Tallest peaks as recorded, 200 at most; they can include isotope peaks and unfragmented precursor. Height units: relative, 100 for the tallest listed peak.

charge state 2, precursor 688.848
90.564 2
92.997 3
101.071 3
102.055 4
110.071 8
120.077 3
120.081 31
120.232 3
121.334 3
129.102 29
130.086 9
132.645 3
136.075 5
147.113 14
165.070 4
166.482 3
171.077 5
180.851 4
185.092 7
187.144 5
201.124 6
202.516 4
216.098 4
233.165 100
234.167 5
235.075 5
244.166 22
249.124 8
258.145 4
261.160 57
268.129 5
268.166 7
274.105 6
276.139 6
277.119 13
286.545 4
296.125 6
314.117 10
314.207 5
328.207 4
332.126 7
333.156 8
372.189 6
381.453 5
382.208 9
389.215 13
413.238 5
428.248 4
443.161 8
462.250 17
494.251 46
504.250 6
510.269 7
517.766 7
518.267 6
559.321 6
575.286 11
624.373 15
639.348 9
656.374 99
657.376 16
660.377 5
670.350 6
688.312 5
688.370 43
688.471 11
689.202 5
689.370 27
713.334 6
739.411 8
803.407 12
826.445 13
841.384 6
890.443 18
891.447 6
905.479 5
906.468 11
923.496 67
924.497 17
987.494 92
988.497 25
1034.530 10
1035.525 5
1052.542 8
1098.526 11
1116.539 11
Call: not identified

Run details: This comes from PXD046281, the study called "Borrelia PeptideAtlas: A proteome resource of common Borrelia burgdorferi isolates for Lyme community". organism=Borreliella burgdorferi. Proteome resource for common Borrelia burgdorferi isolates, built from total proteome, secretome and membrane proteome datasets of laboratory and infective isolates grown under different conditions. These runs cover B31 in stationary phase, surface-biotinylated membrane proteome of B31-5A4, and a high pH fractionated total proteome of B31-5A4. Sample details: run type: fraction series; strain: B31-5A4; extract: total proteome, high pH reversed-phase fractionation; fraction: fraction 3.